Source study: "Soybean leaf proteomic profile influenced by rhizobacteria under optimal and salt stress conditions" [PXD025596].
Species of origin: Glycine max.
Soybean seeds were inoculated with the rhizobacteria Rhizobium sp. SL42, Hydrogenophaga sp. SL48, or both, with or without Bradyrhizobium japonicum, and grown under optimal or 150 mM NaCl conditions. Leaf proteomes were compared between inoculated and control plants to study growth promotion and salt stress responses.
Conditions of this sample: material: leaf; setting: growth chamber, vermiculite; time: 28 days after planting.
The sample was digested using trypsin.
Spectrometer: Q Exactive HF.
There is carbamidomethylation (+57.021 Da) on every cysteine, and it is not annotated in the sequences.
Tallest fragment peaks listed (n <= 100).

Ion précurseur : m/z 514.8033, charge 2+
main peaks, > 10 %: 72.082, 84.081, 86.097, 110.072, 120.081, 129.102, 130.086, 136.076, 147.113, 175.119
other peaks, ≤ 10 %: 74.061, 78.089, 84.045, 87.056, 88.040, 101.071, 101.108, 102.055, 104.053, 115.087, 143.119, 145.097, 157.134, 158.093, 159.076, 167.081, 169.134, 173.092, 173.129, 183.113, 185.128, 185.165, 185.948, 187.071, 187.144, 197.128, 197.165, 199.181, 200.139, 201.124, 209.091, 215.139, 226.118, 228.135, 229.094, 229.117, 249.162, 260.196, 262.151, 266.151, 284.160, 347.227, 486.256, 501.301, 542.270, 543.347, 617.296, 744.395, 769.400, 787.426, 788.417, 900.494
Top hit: KLDEPVSLK
Match probability: 99%
Molecular formula: C46H81N11O15
Precursor mass error: +0.7 ppm
Share of listed intensity explained: 67%
Cleavages seen: 6 of 8
Neutral mass: 1027.592 Da
Annotated peaks: 72.082 = immonium V; 84.045 = immonium E-H2O; 84.081 = immonium K-NH3; 86.097 = immonium L/I; 88.040 = immonium D; 101.108 = a1; 102.055 = immonium E; 129.102 = y1-H2O; 130.086 = y1-NH3; 147.113 = y1; 215.139 = y4-NH3++; 260.196 = y2; 266.151 = internal-PVS-H2O; 284.160 = internal-PVS; 347.227 = y3; 486.256 = b4; 543.347 = y5; 769.400 = b7; 787.426 = y7; 900.494 = y8